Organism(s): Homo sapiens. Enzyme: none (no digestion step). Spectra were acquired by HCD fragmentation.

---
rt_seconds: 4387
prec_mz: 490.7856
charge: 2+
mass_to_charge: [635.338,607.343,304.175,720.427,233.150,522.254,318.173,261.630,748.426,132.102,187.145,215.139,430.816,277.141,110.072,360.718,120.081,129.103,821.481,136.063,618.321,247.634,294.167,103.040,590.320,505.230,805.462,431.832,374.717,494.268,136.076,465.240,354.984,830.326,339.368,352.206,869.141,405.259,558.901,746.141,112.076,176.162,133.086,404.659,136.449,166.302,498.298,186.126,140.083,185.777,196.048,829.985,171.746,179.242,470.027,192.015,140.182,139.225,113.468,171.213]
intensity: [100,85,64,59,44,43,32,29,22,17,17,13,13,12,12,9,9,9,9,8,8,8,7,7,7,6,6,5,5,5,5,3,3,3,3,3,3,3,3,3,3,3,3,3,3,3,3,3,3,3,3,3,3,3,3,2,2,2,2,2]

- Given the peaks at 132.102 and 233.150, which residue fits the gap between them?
  Spacing 101.048 -> threonine (T), residue mass 101.048.

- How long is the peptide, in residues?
  The peptide has 9 residues.

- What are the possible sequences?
  HRNGGLITL, 0.99

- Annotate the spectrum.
  110.072 imm H; 132.102 y1; 215.139 y2-H2O; 233.150 y2; 261.630 b5 2+; 277.141 b2-NH3; 294.167 b2; 318.173 b6 2+; 374.717 b7 2+; 505.230 b5-NH3; 522.254 b5; 607.343 a6; 635.338 b6; 720.427 a7; 748.426 b7